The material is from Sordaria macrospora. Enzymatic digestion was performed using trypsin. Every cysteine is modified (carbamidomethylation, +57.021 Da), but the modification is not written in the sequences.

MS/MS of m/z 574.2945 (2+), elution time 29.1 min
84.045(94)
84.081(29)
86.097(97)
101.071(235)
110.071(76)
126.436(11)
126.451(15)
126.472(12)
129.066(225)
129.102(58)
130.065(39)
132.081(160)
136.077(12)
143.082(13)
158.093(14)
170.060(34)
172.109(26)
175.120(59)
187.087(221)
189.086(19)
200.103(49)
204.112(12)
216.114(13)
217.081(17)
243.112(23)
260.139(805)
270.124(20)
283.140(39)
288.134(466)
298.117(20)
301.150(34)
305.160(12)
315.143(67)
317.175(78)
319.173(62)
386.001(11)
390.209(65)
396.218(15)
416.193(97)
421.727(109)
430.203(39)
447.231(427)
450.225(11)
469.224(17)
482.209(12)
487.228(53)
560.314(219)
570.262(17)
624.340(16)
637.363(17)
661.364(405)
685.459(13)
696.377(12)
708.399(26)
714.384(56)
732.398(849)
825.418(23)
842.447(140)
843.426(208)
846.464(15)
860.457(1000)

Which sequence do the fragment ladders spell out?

For the precursor at m/z 574.2945 in charge state 2+, the neutral mass is 1146.574 Da.

The y ions, taken from the C-terminus, build up from water plus a proton (19.018):
y1 175.120: +156.102 = R
y3 319.173: +144.053 = a gap (could be G + S, in either order)
y4 390.209: +71.036 = A
y5 447.231: +57.022 = G
y6 560.314: +113.083 = L/I
y7 661.364: +101.050 = T
y8 732.398: +71.034 = A
y9 860.457: +128.059 = Q
From: last y ion; to: whole peptide (MH+); difference: 287.12 = a gap (could be M + R, or T + W, in either order)

We read the b series from the N-terminus, starting from a proton (1.007):
b2 288.134: +287.127 = a gap (could be M + R, or T + W, in either order)
b3 416.193: +128.059 = Q
b4 487.228: +71.035 = A

Reading, N- to C-terminus: (287.127 Da)QATLGA(144.053 Da)R (unresolved stretches are given as masses). I and L are not distinguished.

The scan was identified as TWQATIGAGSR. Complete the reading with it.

287.127 = TW (calculated 287.127)
144.053 = GS (calculated 144.053)
Calculated mass 1146.578 Da; observed 1146.574 Da.

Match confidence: 99%
Explained peaks: y1 at 175.12, y3 at 319.17, y4 at 390.21, y5 at 447.23, y6 at 560.31, y7 at 661.36, y8 at 732.40, y9 at 860.46, b2 at 288.13, b3 at 416.19, b4 at 487.23, y1-NH3 at 158.09, y5-NH3 at 430.20, y8-H2O at 714.38, y9-H2O at 842.45, y9-NH3 at 843.43, y9-H2O 2+ at 421.73, b2-H2O at 270.12, b4-H2O at 469.22, b5-H2O at 570.26, a2 at 260.14, int GA at 129.07, int QA-CO at 172.11, int QA at 200.10, int QAT-H2O at 283.14, int QAT at 301.15, int WQ at 315.14, imm(Q-NH3) at 84.05, imm(L/I) at 86.10, imm(Q) at 101.07